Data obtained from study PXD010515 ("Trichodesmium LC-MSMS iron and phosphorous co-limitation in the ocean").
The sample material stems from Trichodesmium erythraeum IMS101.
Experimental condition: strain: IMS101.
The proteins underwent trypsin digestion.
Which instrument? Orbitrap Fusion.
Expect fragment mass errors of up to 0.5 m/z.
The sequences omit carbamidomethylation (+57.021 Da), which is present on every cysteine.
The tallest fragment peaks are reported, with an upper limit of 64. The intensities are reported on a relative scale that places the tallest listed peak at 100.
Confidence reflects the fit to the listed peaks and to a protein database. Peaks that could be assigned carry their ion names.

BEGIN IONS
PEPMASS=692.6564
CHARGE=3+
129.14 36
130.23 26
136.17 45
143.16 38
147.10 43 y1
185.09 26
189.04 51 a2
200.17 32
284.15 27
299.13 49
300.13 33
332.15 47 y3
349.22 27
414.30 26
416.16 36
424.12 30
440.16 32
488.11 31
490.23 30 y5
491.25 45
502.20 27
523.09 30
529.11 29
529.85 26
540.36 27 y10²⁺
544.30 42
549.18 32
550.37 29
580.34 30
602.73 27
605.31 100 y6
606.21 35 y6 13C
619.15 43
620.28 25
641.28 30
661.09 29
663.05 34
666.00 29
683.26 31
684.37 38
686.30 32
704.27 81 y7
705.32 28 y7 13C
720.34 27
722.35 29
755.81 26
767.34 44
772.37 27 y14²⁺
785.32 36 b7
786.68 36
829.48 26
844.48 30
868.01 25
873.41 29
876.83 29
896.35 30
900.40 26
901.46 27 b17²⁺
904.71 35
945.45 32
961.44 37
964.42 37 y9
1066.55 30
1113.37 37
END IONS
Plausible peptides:
1) DTETSNHLVDM[Oxidation]IVDSAGQK [firm, 99%]
Chemical formula: C84H138N24O35S; Calculated mass: 2074.9477 Da; Precursor mass error: -0.2 ppm; Matched intensity: 26%; Cleavages seen: 10 of 18; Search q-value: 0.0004; Neutral mass: 2074.947 Da; Order not shown by the fragments: D1-S5, N6-H7, L8-V9, M11-I12, S15-A16